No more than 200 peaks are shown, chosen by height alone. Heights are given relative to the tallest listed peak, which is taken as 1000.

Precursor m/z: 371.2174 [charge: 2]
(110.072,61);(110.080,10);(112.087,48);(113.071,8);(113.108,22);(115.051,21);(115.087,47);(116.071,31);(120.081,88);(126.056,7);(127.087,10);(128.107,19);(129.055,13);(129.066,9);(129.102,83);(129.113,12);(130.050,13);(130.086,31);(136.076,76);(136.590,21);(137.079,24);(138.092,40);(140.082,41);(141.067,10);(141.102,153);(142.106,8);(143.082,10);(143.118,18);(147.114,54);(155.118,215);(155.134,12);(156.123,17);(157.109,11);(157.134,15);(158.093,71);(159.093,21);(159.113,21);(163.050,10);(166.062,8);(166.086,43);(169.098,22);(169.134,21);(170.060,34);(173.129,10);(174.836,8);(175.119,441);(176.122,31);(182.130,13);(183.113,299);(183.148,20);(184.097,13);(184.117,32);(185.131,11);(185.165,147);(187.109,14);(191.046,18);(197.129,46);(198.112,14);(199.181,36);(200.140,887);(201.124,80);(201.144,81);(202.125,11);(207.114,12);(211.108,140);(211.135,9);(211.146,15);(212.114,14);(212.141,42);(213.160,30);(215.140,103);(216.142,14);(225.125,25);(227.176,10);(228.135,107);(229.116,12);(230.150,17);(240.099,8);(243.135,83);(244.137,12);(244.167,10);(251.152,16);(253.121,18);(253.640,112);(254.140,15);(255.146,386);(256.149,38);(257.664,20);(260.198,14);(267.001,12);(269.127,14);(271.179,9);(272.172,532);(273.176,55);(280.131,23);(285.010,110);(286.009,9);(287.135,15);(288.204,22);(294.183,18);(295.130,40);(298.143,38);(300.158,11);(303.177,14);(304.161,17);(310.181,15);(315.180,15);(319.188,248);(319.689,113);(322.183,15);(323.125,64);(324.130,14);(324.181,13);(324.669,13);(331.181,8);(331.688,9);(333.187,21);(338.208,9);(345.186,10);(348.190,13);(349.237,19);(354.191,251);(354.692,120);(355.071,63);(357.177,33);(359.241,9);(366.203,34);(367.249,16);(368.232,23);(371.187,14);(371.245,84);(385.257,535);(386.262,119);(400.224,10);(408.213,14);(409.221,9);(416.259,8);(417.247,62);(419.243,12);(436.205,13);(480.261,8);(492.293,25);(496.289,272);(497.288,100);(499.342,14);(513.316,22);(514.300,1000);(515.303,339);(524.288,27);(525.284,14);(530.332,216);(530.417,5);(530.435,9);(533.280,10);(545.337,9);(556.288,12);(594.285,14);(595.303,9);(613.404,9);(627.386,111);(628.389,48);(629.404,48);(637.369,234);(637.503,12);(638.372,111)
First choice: ELGGIPR
Reliability: favoured
Other possibilities: ELGGLPR - outside chance
Assignments (best match): 385.26 [y3], 272.17 [y2], 175.12 [y1], 255.15 [y2-NH3], 386.26 [y3+i], 228.14 [int LGG], 215.14 [a2], 243.14 [b2], 158.09 [y1-NH3], 273.18 [y2+i], 112.09 [imm. R-NH3], 256.15 [y2-NH3+i], 357.18 [b4], 176.12 [y1+i], 225.13 [b2-H2O], 368.23 [y3-NH3], 367.25 [y3-H2O], 216.14 [a2+i], 129.11 [imm. R], 244.14 [b2+i], 300.16 [b3], 157.11 [y1-H2O]

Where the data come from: The sample was sourced from Homo sapiens. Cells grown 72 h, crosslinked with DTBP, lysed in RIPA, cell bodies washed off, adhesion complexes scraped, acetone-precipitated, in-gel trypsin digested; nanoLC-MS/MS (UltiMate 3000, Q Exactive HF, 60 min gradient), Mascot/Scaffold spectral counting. Conditions of this sample: material: integrin adhesion complexes from keratinocytes; time: 72 h culture; extract: DTBP-crosslinked integrin adhesion complex isolation, in-gel trypsin digestion. Protease used: trypsin. The data come from Q Exactive HF.